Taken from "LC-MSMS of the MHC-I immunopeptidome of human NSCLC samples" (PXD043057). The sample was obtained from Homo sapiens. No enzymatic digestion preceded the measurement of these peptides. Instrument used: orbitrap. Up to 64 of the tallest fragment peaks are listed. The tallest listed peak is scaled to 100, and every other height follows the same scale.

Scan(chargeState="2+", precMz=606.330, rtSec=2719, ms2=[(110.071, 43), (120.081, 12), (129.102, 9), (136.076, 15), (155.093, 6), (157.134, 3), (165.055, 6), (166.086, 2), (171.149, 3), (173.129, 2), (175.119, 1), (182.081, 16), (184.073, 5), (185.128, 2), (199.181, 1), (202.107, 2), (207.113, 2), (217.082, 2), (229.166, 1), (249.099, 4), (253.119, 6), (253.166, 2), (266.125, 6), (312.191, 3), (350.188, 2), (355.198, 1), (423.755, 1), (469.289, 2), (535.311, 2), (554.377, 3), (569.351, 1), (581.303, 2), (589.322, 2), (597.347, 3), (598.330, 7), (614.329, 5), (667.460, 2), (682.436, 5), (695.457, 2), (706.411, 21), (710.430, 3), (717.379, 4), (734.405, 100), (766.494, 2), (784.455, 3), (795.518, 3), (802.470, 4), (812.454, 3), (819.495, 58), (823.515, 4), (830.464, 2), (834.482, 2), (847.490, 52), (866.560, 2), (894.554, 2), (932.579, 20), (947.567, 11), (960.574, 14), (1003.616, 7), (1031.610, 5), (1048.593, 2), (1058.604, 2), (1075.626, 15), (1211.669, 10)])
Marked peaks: y1 +Y 182.081; y4 +LRY 614.329; b5 598.330; b2-NH3 253.166; b5-NH3 581.303; imm Y 136.076
Assignment: RLVNDLRYY (likely)
Neutral mass: 1210.645 Da
Probable second peptide in the scan: HQLRAQILAY, 2+, precursor 606.85. Ions: y2 253.119; b2 266.125; b4 535.311; b6 734.405; y7 834.482; b7 847.490; y8 947.567; b8 960.574; b9 1031.610; y9 1075.626